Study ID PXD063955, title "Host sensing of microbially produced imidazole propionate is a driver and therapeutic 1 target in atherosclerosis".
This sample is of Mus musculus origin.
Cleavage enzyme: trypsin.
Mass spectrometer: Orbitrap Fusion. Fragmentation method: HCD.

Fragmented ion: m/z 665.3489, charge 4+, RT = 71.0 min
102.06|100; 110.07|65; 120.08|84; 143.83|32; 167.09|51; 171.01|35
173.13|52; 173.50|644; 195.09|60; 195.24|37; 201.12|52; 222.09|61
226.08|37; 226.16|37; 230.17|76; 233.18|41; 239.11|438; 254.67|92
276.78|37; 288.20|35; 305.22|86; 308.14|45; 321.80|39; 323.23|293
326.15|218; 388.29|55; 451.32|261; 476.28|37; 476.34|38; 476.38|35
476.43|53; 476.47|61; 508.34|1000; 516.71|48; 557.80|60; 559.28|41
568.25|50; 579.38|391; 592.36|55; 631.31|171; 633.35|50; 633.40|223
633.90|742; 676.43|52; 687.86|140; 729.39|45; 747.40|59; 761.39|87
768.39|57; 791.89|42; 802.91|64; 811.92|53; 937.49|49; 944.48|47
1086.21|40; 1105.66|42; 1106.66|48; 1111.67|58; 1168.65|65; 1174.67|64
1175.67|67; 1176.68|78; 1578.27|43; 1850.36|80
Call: [+304.2071]-THSPQTSAM[+15.9949]LFTVDNEAGK[+304.2071] (confidence 0.99)
Formula: C102[13C]14H186N26[15N]4O38S; Calculated mass: 2657.3616 Da; Precursor mass error: +1.8 ppm; Explained intensity: 37%; Bonds covered: 9 of 18; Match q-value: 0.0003; Protein: Alanine--tRNA ligase, cytoplasmic (Aars1, Q8BGQ7); Residues: 880-898; Neutral mass: 2657.366 Da; Order taken from the database: T1-A8, D14-E16
Ions assigned: 102.06 immonium E | 110.07 immonium H | 120.08 immonium F | 226.16 y1^2 | 254.67 y2^2 | 305.22 tag ion | 451.32 y1 | 508.34 y2 | 557.80 b8^2 | 579.38 y3 | 631.31 b9^2 | 687.86 b10^2 | 761.39 b11^2 | 802.91 b12-18^2 | 811.92 b12^2 | 937.49 y6